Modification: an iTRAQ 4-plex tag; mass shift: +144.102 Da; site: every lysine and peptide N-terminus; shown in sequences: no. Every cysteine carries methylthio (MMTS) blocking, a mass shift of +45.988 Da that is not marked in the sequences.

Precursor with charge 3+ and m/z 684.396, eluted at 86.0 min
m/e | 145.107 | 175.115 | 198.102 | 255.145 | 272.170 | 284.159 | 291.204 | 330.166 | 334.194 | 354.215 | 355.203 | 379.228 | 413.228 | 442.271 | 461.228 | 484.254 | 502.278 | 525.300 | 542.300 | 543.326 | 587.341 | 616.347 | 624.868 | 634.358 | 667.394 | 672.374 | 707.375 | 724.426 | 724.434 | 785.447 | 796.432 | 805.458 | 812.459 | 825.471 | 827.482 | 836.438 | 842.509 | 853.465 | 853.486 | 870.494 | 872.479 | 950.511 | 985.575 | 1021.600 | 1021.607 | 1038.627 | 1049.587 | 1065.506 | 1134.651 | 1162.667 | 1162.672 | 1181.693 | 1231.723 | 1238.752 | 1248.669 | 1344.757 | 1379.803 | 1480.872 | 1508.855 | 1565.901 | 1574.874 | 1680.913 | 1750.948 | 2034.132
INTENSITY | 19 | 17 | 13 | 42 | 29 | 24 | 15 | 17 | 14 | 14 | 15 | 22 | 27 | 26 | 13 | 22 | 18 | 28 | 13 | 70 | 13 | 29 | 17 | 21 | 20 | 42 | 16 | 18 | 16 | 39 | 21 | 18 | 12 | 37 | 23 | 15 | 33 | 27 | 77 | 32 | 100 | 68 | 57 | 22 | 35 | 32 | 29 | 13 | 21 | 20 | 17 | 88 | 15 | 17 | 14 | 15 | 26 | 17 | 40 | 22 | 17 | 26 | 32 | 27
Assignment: RLNRGEPVLSLETAVPR [almost certain]
Elemental formula: C86[13C]3H155N28[15N]O26
Calculated mass: 2050.1769 Da
Explained intensity: 57%
Bond coverage: 11 of 16
Protein match: DNA-directed RNA polymerase subunit beta' (rpoC, B7J461)
Location: 1358-1374
Order taken from the database: L2-E6, P7-V8
Peak annotations: intact tag 145.107, y_1 175.115, y_2-NH3 255.145, y_2 272.170, int. SLE 330.166, y_3-NH3 354.215, y_4 442.271, b_8-NH3 2+ 525.300, y_5 543.326, b_10-H2O 2+ 624.868, y_6 672.374, b_5-NH3 724.434, y_7 785.447, b_13 2+ 805.458, b_6-NH3 853.486, b_6 870.494, y_8 872.479, b_7-NH3 950.511, y_9 985.575, b_8-NH3 1049.587, b_9-NH3 1162.672, y_11 1181.693, b_11 1379.803, a_12 1480.872, b_12 1508.855, b_14 1680.913, y_16 1750.948

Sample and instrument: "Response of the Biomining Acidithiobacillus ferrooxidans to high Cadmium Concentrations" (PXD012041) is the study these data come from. Source species: Acidithiobacillus ferrooxidans ATCC 53993. Recorded for this sample: strain: ATCC 53993; material: cells; itraq mix: control (114), adapted to 100 mM CdSO4 (115), 60 min shock in 75 mM CdSO4 (116). Digestion enzyme: trypsin. Instrument: TripleTOF 5600.